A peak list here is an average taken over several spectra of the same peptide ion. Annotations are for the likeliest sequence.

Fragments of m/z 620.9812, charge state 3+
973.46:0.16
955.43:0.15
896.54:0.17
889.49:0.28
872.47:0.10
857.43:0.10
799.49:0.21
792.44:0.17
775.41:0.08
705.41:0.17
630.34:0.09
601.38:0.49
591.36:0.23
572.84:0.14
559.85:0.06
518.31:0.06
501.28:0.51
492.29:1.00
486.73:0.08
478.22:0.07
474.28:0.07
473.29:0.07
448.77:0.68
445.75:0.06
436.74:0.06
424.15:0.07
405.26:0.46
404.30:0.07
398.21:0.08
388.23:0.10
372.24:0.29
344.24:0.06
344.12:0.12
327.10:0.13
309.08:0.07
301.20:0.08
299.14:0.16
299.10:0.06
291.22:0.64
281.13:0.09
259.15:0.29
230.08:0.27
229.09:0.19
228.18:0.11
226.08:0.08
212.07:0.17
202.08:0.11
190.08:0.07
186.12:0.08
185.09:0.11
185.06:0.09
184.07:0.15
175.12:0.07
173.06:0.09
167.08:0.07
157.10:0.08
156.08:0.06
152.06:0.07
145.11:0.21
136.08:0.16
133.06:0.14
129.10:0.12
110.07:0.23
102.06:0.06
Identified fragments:
291.22 y1 +K[iTRAQ4plex]
405.26 y2 +N
492.29 y3 +S
591.36 y4 +V
705.41 y5 +N
792.44 y6 +S
889.49 y7 +P
259.15 b1 +[iTRAQ4plex]-N
372.24 b2 +L
501.28 b3 +E
857.43 b6 +QNN
388.23 y2-NH3
474.28 y3-H2O
775.41 y6-NH3
872.47 y7-NH3
436.74 y7-NH3++
955.43 b7-NH3
344.24 a2
473.29 a3
157.10 int(PS-CO)
167.08 int(PS-H2O)
184.07 int(SN-H2O)
185.09 int(PS)
202.08 int(SN)
229.09 int(NN)
230.08 int(ND)
281.13 int(PSN-H2O)
299.14 int(PSN)
344.12 int(NND)
398.21 int(PSNV)
102.06 imm(E)
145.11 tag ion
Peptide candidates:
- [iTRAQ4plex]-NLEQNNDPSNVSNK[iTRAQ4plex]	99%
Modifications: an iTRAQ 4-plex tag on the N-terminus and an iTRAQ 4-plex tag on K14 | Theoretical neutral mass: 1859.9217 Da | Intensity explained: 60% | Residues whose order the peaks leave open: Q4-N6

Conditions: The sample is from Plasmodium falciparum. Note that fragmentation was by HCD.